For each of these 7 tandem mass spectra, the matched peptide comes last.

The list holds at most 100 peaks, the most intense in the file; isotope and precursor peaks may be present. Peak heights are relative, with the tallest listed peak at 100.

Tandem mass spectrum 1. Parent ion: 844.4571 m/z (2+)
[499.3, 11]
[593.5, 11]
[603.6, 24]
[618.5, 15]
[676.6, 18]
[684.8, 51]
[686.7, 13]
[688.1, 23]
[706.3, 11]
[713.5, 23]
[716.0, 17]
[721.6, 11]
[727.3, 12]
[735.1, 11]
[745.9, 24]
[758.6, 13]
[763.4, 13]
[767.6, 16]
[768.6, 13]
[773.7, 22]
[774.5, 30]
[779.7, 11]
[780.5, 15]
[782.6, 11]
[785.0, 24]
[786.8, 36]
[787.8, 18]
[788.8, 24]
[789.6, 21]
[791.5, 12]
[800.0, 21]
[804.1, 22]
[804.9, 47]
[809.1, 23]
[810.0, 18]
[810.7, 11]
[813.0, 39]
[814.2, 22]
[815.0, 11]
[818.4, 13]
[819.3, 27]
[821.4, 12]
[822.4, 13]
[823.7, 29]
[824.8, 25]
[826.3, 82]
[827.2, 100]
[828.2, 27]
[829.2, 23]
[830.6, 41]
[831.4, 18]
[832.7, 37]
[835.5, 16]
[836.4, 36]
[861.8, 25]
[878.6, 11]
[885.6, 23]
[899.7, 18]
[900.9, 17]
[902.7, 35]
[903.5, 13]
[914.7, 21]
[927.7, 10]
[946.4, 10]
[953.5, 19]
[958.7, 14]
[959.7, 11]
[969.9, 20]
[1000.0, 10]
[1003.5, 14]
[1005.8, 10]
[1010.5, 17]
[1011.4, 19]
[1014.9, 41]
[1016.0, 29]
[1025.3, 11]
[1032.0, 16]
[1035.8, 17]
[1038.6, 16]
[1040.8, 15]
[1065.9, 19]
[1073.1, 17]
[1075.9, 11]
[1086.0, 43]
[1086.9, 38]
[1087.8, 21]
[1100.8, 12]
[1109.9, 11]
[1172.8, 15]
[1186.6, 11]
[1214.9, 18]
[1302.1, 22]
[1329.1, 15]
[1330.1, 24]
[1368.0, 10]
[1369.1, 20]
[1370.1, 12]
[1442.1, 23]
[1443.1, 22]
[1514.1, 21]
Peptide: M[Oxidation]VLNEADLTNALLVR
How sure: fairly high
Could also be: none found
Fragment annotation:
1086.0: y10
1014.9: y9
786.8: y7
902.7: b8
1016.0: y9 13C
603.6: b5
1442.1: y13
1443.1: y13 13C
1514.1: b14
899.7: y8
1214.9: y11
787.8: y7 13C
903.5: b8 13C
721.6: y13^2

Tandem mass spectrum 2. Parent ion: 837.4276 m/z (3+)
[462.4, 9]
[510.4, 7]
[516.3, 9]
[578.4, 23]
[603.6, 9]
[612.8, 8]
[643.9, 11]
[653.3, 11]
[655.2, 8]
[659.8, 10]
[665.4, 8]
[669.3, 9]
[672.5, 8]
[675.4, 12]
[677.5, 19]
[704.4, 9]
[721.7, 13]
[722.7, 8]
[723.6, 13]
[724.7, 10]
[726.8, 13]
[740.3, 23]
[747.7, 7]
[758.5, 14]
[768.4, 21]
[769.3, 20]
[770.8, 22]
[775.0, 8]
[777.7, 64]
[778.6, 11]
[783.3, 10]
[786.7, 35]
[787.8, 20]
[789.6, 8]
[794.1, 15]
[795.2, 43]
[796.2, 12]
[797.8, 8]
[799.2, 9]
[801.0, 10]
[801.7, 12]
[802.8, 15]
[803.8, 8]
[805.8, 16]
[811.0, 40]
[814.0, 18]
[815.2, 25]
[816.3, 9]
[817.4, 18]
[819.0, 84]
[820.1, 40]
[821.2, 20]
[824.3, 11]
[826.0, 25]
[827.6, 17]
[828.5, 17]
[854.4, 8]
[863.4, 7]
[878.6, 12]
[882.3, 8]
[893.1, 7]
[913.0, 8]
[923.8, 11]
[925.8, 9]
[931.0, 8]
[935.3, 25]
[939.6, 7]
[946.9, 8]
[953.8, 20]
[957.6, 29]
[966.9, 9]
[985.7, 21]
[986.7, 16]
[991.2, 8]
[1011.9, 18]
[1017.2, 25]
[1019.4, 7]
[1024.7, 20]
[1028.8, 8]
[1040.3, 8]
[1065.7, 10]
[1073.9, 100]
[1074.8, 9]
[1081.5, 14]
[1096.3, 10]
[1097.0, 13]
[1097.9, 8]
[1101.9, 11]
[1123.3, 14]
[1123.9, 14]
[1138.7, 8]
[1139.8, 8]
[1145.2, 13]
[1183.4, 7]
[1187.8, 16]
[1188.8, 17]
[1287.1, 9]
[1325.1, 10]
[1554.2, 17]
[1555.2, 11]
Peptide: AGHVNYDTVPGIVYTHPEVASVGK
How sure: fairly high
Could also be: none found
Fragment annotation:
1073.9: y20^2
777.7: y15^2
786.7: y8
957.6: b9
935.3: y18^2
787.8: y8 13C
1024.7: y10
1187.8: y11
1123.3: y21^2
923.8: y9
643.9: y12^2
462.4: b5-NH3 or y9^2
863.4: b16^2
939.6: b9-H2O

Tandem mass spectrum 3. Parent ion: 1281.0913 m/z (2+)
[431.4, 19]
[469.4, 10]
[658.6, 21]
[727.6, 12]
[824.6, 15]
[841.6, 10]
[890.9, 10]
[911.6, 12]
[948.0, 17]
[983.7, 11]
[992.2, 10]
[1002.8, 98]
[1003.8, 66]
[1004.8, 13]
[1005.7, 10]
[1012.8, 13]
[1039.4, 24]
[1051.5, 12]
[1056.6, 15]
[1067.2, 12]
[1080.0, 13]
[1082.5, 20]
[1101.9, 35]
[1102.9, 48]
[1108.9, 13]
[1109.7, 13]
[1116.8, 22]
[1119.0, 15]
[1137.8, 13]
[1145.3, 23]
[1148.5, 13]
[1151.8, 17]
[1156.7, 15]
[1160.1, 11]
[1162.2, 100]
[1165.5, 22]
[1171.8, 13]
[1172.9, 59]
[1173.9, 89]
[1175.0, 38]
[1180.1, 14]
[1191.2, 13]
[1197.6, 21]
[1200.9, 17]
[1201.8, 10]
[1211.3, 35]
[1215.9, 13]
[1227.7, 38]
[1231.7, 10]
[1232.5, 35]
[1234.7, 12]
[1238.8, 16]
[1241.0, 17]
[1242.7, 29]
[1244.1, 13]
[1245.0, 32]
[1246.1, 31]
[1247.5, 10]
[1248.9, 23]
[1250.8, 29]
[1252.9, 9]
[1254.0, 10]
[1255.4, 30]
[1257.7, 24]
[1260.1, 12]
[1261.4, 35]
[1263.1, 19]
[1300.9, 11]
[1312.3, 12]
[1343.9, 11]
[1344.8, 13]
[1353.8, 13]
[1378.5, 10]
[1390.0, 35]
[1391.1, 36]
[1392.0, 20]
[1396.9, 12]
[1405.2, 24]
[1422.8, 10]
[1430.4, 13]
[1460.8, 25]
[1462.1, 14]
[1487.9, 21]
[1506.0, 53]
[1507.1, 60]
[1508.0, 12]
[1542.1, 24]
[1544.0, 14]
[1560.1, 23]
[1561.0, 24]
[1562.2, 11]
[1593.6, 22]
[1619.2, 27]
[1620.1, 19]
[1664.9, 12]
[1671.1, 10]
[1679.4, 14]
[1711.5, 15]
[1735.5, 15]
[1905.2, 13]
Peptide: SEGPEEAENIDFAAVTNEGGIQAGR
How sure: fairly high
Could also be: none found
Fragment annotation:
1002.8: y10
1003.8: y10 13C
1507.1: y15 13C
1172.9: y12
1506.0: y15
1391.1: y14
1390.0: b13
1101.9: y11
1619.2: y16
1460.8: b14
1542.1: b15-H2O
1561.0: b15 13C
1560.1: b15
658.6: y7
1392.0: y14 13C
1620.1: y16 13C
431.4: y4
1056.6: b10
1171.8: b11
1300.9: b12-H2O

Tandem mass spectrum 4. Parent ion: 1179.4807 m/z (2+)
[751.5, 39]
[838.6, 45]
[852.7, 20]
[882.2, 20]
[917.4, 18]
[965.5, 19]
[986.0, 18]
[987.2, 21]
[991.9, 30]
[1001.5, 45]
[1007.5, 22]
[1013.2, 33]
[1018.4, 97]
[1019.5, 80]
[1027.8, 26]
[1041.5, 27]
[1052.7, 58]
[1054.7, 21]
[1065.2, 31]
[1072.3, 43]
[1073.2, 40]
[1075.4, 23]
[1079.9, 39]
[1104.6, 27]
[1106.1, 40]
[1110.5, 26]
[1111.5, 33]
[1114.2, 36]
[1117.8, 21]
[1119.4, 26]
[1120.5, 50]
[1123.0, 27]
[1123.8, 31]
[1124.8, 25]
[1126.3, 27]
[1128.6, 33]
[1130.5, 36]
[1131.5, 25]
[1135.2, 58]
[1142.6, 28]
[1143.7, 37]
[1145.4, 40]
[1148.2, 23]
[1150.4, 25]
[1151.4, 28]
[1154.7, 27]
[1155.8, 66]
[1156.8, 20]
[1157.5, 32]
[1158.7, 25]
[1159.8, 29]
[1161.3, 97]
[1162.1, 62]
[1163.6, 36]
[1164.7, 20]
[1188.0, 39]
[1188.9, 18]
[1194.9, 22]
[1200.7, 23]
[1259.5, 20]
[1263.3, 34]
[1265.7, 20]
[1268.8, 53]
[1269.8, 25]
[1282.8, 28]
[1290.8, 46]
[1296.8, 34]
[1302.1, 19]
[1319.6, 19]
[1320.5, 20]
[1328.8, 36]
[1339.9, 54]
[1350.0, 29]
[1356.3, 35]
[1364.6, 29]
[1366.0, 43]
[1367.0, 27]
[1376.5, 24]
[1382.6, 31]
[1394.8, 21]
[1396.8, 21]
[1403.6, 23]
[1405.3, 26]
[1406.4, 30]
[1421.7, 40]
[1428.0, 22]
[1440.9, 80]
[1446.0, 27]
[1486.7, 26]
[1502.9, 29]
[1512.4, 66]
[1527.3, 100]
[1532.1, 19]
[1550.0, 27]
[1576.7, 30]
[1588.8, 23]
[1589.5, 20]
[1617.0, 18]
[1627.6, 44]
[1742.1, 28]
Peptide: VSEGEDDGETASEDVSGGDEAFR
How sure: fairly high
Could also be: none found
Fragment annotation:
1440.9: y14
1052.7: y10
1339.9: y13
1268.8: y12
838.6: y8
1421.7: b14
751.5: y7
1742.1: y17
1269.8: y12 13C
1403.6: b14-H2O

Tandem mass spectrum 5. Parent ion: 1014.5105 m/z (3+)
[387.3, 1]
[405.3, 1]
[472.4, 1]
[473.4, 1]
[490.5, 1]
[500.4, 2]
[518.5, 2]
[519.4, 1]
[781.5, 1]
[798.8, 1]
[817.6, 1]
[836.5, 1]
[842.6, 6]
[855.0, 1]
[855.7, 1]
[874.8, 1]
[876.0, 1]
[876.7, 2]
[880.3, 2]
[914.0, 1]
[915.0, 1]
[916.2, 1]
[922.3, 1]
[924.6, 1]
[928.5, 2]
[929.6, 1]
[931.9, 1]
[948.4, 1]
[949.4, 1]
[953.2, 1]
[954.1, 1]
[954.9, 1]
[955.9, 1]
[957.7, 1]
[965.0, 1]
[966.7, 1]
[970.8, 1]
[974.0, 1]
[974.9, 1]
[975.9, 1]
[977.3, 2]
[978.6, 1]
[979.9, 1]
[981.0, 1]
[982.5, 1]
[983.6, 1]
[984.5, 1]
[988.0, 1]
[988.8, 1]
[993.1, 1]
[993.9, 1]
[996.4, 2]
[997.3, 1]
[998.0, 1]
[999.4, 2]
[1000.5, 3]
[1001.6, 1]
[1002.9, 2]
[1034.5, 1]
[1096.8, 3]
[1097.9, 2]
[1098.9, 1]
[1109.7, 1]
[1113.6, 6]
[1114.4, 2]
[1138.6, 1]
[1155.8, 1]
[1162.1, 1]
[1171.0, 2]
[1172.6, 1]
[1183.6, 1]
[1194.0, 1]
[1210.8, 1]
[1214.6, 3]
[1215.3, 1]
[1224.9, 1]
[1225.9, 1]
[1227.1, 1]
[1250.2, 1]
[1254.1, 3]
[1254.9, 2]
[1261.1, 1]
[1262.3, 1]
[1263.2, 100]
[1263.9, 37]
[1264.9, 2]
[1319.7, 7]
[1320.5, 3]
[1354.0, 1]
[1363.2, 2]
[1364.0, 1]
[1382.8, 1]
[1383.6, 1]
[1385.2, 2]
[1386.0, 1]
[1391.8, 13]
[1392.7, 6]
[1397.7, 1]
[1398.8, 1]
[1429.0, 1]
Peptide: LFGSLPSDGTTAADLIEKEPAFFTGSDVR
How sure: fairly high
Could also be: none found
Fragment annotation:
1113.6: y21^2
1096.8: y10
928.5: y8
518.5: b5
1097.9: y10 13C
929.6: y8 13C
519.4: b5 13C

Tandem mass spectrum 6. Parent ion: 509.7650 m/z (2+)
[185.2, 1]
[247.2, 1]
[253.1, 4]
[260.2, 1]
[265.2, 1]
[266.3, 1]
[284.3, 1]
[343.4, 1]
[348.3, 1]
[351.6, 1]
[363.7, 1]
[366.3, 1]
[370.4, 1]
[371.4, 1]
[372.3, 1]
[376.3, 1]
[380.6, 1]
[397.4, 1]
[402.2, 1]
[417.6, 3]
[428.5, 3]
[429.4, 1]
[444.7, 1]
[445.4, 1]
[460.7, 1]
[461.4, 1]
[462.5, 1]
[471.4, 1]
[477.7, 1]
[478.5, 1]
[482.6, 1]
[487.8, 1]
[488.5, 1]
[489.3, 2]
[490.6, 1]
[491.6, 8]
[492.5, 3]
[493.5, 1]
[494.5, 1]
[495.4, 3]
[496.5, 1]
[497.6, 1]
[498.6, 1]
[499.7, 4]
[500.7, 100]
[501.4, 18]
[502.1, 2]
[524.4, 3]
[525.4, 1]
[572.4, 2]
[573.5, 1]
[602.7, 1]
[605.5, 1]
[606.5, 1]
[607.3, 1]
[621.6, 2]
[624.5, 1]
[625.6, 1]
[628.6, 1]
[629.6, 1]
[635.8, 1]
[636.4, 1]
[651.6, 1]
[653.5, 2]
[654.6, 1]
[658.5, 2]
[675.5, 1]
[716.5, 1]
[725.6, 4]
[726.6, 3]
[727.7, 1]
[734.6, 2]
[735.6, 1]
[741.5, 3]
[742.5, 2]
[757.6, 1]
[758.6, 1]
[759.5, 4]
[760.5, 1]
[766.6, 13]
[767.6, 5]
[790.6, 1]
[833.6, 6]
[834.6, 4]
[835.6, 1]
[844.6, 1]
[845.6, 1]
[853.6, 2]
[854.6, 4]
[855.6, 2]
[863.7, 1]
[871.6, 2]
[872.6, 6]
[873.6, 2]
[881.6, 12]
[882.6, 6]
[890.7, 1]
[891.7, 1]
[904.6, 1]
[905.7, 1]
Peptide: HDLEYTLK
How sure: high
Could also be: none found
Fragment annotation:
500.7: parent-H2O^2
766.6: y6
881.6: y7
882.6: y7 13C
872.6: b7
767.6: y6 13C
759.5: b6
253.1: b2
854.6: b7-H2O
741.5: b6-H2O
495.4: b4
524.4: y4
653.5: y5
873.6: b7 13C
855.6: b7-H2O 13C
742.5: b6-H2O 13C
760.5: b6 13C
525.4: y4 13C
654.6: y5 13C

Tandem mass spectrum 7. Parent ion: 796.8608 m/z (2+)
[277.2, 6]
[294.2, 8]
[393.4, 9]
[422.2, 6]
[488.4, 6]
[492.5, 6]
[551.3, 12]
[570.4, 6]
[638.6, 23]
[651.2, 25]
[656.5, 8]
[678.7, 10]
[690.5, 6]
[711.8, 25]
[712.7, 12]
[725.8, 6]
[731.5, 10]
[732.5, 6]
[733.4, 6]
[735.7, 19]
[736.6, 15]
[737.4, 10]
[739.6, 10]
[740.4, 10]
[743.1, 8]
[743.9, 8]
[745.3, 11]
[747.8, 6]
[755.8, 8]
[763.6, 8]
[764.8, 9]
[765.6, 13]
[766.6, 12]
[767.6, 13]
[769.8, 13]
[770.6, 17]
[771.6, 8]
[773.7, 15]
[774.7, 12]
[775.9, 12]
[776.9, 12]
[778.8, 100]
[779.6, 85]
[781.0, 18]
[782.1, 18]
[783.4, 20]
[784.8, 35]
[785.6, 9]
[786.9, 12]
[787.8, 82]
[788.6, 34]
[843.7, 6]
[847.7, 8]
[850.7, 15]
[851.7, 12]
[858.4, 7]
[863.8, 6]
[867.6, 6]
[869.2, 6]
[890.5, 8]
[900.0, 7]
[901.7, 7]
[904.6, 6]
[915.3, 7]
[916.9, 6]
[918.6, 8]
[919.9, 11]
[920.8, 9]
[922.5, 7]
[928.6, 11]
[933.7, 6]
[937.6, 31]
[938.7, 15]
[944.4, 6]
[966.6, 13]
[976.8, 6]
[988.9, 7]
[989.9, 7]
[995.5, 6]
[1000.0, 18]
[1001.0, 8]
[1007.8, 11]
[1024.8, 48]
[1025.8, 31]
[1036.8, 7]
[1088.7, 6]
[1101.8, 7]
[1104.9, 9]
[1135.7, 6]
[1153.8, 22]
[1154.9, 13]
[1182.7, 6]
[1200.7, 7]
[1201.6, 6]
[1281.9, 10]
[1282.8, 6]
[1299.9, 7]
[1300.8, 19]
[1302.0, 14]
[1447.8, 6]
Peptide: EYFESSDGGEVVFK
How sure: high
Could also be: none found
Fragment annotation:
787.8: parent-H2O^2
1024.8: y10
937.6: y9
1025.8: y10 13C
651.2: y12^2
1153.8: y11
735.7: y7
1300.8: y12
938.7: y9 13C
850.7: y8
1302.0: y12 13C
1154.9: y11 13C
551.3: b4-H2O
678.7: y6
393.4: y3
656.5: b5
1299.9: b12
1200.7: b11
858.4: b7
1135.7: y11-H2O
492.5: y4
1182.7: b11-H2O

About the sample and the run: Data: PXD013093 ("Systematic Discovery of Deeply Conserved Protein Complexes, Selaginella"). Material from Selaginella moellendorffii was analysed. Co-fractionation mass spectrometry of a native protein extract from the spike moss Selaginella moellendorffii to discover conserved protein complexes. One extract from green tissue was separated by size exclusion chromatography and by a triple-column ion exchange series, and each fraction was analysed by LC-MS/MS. Native extract in Tris/NaCl/NP40 buffer; SEC or triple-column ion exchange (PolyWax, PolyWax, PolyCAT) HPLC fractionation; SP3 or ultrafiltration buffer exchange, reduction/alkylation, trypsin digest, C18 desalting; 75 min data-dependent LC-MS/MS on Orbitrap Fusion/Lumos. The peptides result from digestion with trypsin. The mass spectrometer was Orbitrap Fusion Lumos. Fragment m/z values are accurate only to about 0.5.